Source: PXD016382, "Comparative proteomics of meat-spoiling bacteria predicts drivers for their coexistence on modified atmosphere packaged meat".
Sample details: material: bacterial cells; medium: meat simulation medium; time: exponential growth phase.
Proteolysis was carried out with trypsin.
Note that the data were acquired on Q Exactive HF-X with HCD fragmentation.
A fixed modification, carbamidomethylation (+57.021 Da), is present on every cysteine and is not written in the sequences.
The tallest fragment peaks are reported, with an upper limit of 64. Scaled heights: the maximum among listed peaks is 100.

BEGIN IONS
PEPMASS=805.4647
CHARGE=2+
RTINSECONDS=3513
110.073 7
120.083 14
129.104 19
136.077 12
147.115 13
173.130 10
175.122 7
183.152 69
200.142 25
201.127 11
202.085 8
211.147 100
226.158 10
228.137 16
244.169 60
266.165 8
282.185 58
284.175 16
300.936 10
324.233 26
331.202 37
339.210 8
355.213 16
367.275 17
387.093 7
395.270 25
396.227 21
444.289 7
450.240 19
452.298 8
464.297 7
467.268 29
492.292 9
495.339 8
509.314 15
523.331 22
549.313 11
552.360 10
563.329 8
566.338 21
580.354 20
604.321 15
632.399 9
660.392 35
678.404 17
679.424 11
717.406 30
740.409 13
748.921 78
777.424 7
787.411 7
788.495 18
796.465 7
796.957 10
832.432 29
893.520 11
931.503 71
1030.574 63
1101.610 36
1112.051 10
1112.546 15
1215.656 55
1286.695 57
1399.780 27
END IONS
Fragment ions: 147.115: y1, 244.169: y2, 331.202: y3, 444.289: y4, 604.321: y5, 717.406: y6, 832.432: y7, 931.503: y8, 1030.574: y9, 1101.610: y10, 1215.656: y11, 1286.695: y12, 1399.780: y13, 748.921: y14 2+, 211.147: b2, 324.233: b3, 395.270: b4, 509.314: b5, 580.354: b6, 679.424: b7, 893.520: b9, 129.104: y1-H2O, 226.158: y2-H2O, 740.409: y14-NH3 2+, 492.292: b5-NH3, 563.329: b6-NH3, 183.152: a2, 367.275: a4, 552.360: a6, 796.465: parent-H2O 2+, 796.957: parent-NH3 2+, 173.130: int. LS-CO, 201.127: int. LS, 282.185: int. PLA, 396.227: int. PLAN, 467.268: int. PLANA, 566.338: int. PLANAV
Peptide: IPLANAVVDLCLSPK
ID confidence: 99%
PTMs: only the fixed ones
Molecular formula: C72H124N18O21S
Monoisotopic mass: 1608.8909 Da
Matched intensity: 76%
Backbone bonds with an ion: 14 of 14
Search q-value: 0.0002